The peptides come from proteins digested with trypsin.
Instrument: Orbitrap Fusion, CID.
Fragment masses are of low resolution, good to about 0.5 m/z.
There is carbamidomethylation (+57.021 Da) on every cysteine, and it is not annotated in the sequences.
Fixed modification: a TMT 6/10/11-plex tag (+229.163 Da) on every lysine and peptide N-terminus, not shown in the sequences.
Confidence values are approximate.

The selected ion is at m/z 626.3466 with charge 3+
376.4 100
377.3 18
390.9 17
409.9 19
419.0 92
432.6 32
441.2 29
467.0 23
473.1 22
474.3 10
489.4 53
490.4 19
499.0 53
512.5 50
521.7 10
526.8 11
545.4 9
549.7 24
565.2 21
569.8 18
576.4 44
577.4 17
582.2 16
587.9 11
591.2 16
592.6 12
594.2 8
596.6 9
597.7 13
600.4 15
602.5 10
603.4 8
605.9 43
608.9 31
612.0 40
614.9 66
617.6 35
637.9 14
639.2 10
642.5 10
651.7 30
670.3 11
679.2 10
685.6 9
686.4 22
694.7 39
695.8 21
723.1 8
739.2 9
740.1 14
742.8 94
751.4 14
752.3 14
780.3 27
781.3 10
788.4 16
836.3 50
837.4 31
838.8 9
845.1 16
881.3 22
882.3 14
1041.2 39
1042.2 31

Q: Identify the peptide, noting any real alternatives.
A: NEPPLTCPYSLK
Conf.: 99%
Close rivals: none close

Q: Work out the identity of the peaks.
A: y1 (376.4); y2 (489.4); y3 (576.4); y4 (739.2); y5 (836.3); y6^2 (499.0); y8^2 (605.9); b2 (473.1); b5 (780.3); b6 (881.3); b6^2 (441.2); b8^2 (569.8); b9^2 (651.7); b10^2 (694.7); b11^2 (751.4); y1 iso1 (377.3); y2 iso1 (490.4); y3 iso1 (577.4); b5 iso1 (781.3); y5 iso1 (837.4); b6 iso1 (882.3)

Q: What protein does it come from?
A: Translocation protein SEC63 homolog (SEC63, Q9UGP8), residues 289 to 300.

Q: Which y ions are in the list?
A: y1, y2, y3, y4, y5, y6 and y8.

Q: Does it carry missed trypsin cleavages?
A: No missed cleavages.

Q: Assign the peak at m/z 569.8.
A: The peak at m/z 569.8 is the ion b8^2, which here means the first 8 residues (NEPPLTCP), charge 2+.